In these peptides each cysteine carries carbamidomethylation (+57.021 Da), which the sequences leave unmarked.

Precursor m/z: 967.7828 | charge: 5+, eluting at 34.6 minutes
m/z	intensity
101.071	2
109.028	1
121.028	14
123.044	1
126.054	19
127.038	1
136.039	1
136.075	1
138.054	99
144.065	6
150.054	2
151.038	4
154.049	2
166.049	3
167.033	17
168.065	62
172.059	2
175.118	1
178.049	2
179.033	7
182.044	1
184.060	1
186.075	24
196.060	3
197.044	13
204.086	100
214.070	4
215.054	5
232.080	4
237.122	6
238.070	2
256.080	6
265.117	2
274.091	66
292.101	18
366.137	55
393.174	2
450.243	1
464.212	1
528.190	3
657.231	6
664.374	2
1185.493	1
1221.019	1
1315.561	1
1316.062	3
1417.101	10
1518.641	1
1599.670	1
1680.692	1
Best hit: TYQASYFYCDAN(+2204.77)HTEDTIQFR
ID confidence: 0.90
Other candidates: none in contention
Modified residues: an N-glycan of composition HexNAc4Hex5NeuAc2 on N12
Molecular formula: C200H296N36O100S
Precursor error: -2.6 ppm
Share of listed intensity explained: 80%
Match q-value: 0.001
Organism: Equus caballus
Explained peaks: 101.071 (immonium Q) | 136.075 (immonium Y) | 138.054 (oxonium HexNAc fragment) | 144.065 (oxonium HexNAc fragment) | 168.065 (oxonium HexNAc-2H2O) | 175.118 (y1) | 186.075 (oxonium HexNAc-H2O) | 204.086 (oxonium HexNAc) | 237.122 (a2) | 265.117 (b2) | 274.091 (oxonium NeuAc-H2O) | 292.101 (oxonium NeuAc) | 366.137 (oxonium HexHexNAc) | 393.174 (b3) | 450.243 (y3) | 464.212 (b4) | 528.190 (oxonium Hex2HexNAc) | 657.231 (oxonium HexHexNAcNeuAc) | 664.374 (y5) | 1315.561 (Y0^2) | 1316.062 (Y0^2 M+1) | 1417.101 (Y1^2) | 1518.641 (Y2^2) | 1599.670 (Y3^2) | 1680.692 (Y4^2)

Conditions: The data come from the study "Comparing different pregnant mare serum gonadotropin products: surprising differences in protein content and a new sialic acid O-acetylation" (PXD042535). Sampled organism(s): Equus caballus. Experimental condition: material: pregnant mare serum gonadotropin product; product: company B. Proteolysis was carried out with trypsin. The data come from Q Exactive.